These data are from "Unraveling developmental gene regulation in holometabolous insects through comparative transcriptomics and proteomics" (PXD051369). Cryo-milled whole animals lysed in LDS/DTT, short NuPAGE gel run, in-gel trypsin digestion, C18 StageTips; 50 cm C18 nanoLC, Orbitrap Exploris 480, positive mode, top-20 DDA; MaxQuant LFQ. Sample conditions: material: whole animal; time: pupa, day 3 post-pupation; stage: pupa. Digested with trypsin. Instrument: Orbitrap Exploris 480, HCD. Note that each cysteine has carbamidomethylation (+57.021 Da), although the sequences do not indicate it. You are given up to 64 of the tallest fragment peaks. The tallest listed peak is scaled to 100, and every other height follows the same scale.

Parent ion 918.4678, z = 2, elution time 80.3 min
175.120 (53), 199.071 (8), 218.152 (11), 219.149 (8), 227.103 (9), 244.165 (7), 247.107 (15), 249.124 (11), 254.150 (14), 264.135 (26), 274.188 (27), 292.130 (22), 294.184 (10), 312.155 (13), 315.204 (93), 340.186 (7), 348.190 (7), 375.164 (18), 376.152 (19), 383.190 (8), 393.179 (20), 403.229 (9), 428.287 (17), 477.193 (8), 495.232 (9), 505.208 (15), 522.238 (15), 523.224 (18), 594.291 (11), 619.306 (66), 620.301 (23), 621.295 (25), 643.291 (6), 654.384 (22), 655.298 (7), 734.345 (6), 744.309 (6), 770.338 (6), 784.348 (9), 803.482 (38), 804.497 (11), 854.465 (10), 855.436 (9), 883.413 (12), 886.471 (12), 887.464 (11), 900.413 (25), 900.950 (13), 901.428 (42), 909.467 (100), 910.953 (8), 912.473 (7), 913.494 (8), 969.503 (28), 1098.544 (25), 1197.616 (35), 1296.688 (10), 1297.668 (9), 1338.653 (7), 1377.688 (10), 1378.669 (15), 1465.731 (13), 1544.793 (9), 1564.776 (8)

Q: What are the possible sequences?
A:
1) QYTFVVEGGSNPEIPAK: high

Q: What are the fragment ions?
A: 218.152 (y2) | 227.103 (int PE) | 249.124 (int TF) | 264.135 (a2) | 292.130 (b2) | 315.204 (y3) | 340.186 (int PEI) | 348.190 (int TFV) | 375.164 (b3-H2O) | 376.152 (b3-NH3) | 393.179 (b3) | 428.287 (y4) | 522.238 (b4-H2O) | 523.224 (b4-NH3) | 654.384 (y6) | 909.467 (parent-H2O++) | 912.473 (y9) | 969.503 (y10) | 1098.544 (y11) | 1197.616 (y12) | 1296.688 (y13) | 1544.793 (y15)

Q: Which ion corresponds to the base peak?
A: What appears at m/z 909.467 is parent-H2O++, namely the whole peptide after loss of water.

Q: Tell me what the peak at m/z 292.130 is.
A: Ion: b2. m/z: 292.130. Corresponds to the first 2 residues (QY), charge 1+.

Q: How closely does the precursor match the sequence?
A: Computed m/z 918.4623, giving +5.9 ppm error.